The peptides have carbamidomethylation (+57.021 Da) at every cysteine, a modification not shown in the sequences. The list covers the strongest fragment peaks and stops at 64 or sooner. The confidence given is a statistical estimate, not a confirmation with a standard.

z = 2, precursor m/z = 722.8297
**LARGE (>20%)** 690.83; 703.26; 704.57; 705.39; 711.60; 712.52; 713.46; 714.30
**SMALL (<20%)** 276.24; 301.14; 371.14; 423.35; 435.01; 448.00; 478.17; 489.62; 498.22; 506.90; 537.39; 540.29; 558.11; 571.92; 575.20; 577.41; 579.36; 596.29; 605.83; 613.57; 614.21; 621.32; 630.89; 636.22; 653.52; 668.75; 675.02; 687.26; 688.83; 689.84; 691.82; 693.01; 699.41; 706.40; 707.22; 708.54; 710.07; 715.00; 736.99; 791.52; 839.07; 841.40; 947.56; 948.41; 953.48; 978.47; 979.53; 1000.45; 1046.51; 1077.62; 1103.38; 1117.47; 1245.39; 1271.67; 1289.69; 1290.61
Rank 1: M[+15.9949]GYVHIDDVATAH, probability 99%
Mods: oxidation on M1; Intensity explained: 12%; From protein: NAD-dependent epimerase/dehydratase domain-containing protein (KP509_32G073400, A0A8T2QW73); Residues: 236-248; Protein's organism: Ceratopteris richardii; Termini: one end was not made by the enzyme; Residues whose order the peaks leave open: M1-Y3, I6-D8, T11-A12
Fragment annotation:
y5: 498.22
b6-H2O: 699.41
y8: 841.40
b8: 947.56
y9: 978.47
y9 isotope: 979.53
b9: 1046.51
y10: 1077.62
b10: 1117.47
b12-H2O: 1271.67
b12: 1289.69
b12 isotope: 1290.61

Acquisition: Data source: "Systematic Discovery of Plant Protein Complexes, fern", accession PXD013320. Taxon: Ceratopteris richardii. Sample conditions: run type: fraction series; material: frond extract; extract: native extract, size exclusion chromatography. Digested with trypsin. Instrument: Orbitrap Fusion. Fragment m/z values are accurate only to about 0.5.